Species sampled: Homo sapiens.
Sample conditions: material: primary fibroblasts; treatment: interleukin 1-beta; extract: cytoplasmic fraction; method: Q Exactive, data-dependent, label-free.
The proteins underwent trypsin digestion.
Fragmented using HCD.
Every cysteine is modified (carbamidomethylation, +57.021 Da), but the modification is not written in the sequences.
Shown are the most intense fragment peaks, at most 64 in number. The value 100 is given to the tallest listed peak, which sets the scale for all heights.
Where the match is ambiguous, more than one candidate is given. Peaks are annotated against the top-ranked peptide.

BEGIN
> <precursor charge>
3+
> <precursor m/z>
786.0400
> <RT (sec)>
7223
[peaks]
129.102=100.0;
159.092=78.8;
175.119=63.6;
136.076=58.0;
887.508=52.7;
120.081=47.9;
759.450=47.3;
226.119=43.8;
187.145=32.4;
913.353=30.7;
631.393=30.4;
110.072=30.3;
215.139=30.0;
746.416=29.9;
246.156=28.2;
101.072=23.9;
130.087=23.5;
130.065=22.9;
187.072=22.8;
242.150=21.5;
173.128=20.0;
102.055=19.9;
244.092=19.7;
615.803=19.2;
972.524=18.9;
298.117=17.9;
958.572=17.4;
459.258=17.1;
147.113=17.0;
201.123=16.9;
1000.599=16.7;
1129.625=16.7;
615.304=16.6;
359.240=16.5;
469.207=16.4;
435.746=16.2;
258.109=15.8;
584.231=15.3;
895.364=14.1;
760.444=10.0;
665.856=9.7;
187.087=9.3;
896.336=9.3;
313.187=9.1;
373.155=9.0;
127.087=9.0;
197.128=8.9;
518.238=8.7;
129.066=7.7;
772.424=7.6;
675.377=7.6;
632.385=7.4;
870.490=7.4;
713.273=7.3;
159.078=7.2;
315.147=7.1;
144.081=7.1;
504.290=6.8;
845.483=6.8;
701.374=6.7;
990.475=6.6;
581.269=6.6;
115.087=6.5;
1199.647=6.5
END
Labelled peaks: y1 147.113; y5 631.393; y6 759.450; y7 887.508; y8 1000.599; y9 1129.625; b4 469.207; b5 584.231; b6 713.273; b8 913.353; y1-H2O 129.102; y1-NH3 130.087; y7-NH3 870.490; y7-NH3++ 435.746; b8-NH3 896.336; immonium Q 101.072; immonium E 102.055; immonium W 159.092
Hits:
#1 [-17.0265]-QNKDDEAEWQELQQSIQRK (prob. 90%)
Modifications: cyclisation to pyroglutamate on the N-terminus | Precursor mass error: -4.6 ppm | Taxon: Homo sapiens | Measured neutral mass: 2355.098 Da | Order not shown by the fragments: Q1-D4, A7-E8, W9-Q10, S15-R18